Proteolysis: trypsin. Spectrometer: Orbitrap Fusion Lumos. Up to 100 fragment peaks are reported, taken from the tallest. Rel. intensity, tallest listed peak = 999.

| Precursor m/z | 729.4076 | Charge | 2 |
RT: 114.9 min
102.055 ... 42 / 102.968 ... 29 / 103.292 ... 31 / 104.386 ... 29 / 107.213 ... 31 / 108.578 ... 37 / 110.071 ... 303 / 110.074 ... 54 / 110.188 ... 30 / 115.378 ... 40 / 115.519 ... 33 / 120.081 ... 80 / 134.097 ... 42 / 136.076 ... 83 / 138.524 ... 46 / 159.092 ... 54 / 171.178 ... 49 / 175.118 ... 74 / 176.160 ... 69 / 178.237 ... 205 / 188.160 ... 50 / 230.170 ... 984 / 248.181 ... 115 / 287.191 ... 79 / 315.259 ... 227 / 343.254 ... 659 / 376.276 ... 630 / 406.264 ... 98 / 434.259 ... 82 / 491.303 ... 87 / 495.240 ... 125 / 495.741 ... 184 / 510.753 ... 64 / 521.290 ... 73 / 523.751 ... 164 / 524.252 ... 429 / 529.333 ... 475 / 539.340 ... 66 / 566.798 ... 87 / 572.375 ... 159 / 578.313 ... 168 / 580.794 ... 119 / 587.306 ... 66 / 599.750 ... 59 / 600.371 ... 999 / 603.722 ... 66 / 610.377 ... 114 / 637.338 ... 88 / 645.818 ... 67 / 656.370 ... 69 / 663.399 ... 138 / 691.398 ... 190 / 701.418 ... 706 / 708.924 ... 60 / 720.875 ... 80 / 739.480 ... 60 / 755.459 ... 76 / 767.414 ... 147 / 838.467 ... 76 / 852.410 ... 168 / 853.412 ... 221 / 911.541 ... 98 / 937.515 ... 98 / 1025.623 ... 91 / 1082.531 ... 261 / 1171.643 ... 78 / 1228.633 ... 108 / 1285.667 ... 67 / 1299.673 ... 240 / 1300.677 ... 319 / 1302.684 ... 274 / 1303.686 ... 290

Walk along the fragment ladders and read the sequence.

At charge 2+, a precursor m/z of 729.4076 gives a neutral mass of 1456.801 Da.

y series from the C-terminal end, starting value H2O + H+ (19.018):
y1 376.276: +357.258 = K(+229.16)
y2 491.303: +115.027 = D
y4 767.414: +276.111 = a gap that could be E + F
y6 937.515: +170.101 = a gap that could be A + V, or G + L/I
Step from the last y ion to MH+: 520.29 = a gap that could be Q + Y, after taking off the terminal +229.16

We read the b series from the N-terminus, starting from a proton (1.007):
b1 287.191: +286.184 = G with the terminal +229.16
b2 434.259: +147.068 = F
b3 521.290: +87.031 = S
b4 578.313: +57.023 = G
b5 691.398: +113.085 = L/I
b6 838.467: +147.069 = F
b8 1082.531: +244.064 = a gap that could be D + E
Last b ion to whole peptide (MH+, less water): 357.27 = K(+229.16)

Given the precursor mass, the b ion at 838.467 and the y ion at 491.303 break bonds that are 129.05 apart: E

The matched peptide is [+229.1629]-GFSGIFEDK[+229.1629], calculated mass 1456.797 Da. The mass differences alone cannot distinguish L from I.

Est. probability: 99%
Fragment ions: {"Imm-E": 102.055, "Imm-F": 120.081, "whole tag": 230.170, "b1": 287.191, "y1": 376.276, "a2": 406.264, "b2": 434.259, "y2": 491.303, "b3": 521.290, "b4": 578.313, "a5": 663.399, "b5": 691.398, "y4": 767.414, "b6": 838.467, "y6": 937.515, "b8": 1082.531}